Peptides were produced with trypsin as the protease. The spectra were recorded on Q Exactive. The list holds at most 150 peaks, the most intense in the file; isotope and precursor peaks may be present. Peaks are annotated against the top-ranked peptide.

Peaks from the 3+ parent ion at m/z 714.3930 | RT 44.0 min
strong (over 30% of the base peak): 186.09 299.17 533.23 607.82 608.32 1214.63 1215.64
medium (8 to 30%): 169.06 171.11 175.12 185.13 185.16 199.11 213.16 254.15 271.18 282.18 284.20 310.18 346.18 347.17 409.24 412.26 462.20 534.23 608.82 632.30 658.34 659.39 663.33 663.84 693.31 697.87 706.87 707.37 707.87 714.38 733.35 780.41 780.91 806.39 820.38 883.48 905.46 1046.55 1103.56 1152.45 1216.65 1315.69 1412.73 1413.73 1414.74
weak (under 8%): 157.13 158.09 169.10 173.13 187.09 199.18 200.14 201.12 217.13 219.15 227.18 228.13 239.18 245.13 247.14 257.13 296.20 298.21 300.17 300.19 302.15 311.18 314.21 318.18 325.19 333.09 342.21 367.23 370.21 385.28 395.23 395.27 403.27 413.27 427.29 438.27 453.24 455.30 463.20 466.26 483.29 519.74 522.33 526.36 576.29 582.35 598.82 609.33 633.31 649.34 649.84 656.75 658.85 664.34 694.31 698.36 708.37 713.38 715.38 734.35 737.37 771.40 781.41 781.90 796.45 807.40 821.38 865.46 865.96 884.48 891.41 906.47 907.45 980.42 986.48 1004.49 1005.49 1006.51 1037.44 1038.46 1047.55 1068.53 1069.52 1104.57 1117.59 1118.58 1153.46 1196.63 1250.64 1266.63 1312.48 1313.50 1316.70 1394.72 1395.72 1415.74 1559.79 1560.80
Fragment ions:
310.18 → y2 +YK
409.24 → y3 +V
522.33 → y4 +I
659.39 → y5 +H
796.45 → y6 +H
883.48 → y7 +S
1046.55 → y8 +Y
1117.59 → y9 +A
1214.63 → y10 +P
607.82 → y10++
1315.69 → y11 +T
658.34 → y11++
1412.73 → y12 +P
706.87 → y12++
1559.79 → y13 +F
780.41 → y13++
865.46 → y15++ +AV
186.09 → b2 +AN
299.17 → b3 +I
412.26 → b4 +L
483.29 → b5 +A
1196.63 → y10-H2O
598.82 → y10-H2O++
649.34 → y11-H2O++
1394.72 → y12-H2O
697.87 → y12-H2O++
771.40 → y13-H2O++
169.06 → b2-NH3
395.23 → b4-NH3
466.26 → b5-NH3
158.09 → a2
271.18 → a3
455.30 → a5
157.13 → LA-CO internal
169.10 → PA internal
171.11 → AV internal
185.13 → LA internal
185.16 → IV-CO internal
199.11 → PT internal
199.18 → IL-CO internal
200.14 → NI-CO internal
213.16 → IV internal
217.13 → FP-CO internal
219.15 → VF-CO internal
227.18 → IL internal
228.13 → NI internal
245.13 → FP internal
247.14 → VF internal
284.20 → LAV internal
298.21 → ILA internal
318.18 → AVF internal
346.18 → FPT internal
693.31 → PAYSHH internal
187.09 → b2 isotope
311.18 → y2 isotope
608.32 → y10++ isotope
608.82 → y10++ 2nd isotope
609.33 → y10++ 3rd isotope
649.84 → y11-H2O++ isotope
658.85 → y11++ isotope
694.31 → PAYSHH internal isotope
707.37 → y12++ isotope
707.87 → y12++ 2nd isotope
708.37 → y12++ 3rd isotope
780.91 → y13++ isotope
781.41 → y13++ 2nd isotope
781.90 → y13++ 3rd isotope
865.96 → y15++ isotope
884.48 → y7 isotope
1047.55 → y8 isotope
1215.64 → y10 isotope
1216.65 → y10 2nd isotope
1395.72 → y12-H2O isotope
1413.73 → y12 isotope
1414.74 → y12 2nd isotope
1415.74 → y12 3rd isotope
1560.80 → y13 isotope
Call: ANILAVFPTPAYSHHIVYK
Confidence: 99%
Alternatives: nothing close
Elemental formula: C103H153N25O25
Explained intensity: 66%
Bonds covered: 16 of 18
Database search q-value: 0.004
Precursor neutral mass: 2140.157 Da
Peptide ends: one end was not made by the enzyme
Order not fixed by the main ion series: A1-N2, Y18-K19